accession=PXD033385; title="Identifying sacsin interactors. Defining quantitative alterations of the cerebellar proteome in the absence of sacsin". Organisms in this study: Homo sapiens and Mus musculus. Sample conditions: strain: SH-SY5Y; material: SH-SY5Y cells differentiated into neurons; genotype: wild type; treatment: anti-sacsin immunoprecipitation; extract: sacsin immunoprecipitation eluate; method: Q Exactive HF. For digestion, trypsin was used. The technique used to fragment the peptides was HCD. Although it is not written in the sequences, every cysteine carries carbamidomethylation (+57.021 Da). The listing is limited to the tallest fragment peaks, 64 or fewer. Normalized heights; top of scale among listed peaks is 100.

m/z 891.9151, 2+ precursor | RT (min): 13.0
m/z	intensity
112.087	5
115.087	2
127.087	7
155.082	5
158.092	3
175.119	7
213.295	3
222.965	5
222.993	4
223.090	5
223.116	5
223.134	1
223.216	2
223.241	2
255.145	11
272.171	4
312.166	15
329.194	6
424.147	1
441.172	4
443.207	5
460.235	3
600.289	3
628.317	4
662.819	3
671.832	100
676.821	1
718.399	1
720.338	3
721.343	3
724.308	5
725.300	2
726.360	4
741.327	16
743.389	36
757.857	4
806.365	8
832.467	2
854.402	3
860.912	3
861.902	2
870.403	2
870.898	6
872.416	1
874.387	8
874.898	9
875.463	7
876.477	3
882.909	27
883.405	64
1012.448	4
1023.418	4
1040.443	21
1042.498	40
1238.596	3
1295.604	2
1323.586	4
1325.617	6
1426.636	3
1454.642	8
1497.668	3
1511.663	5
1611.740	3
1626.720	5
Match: no peptide assigned
Observed mass: 1781.816 Da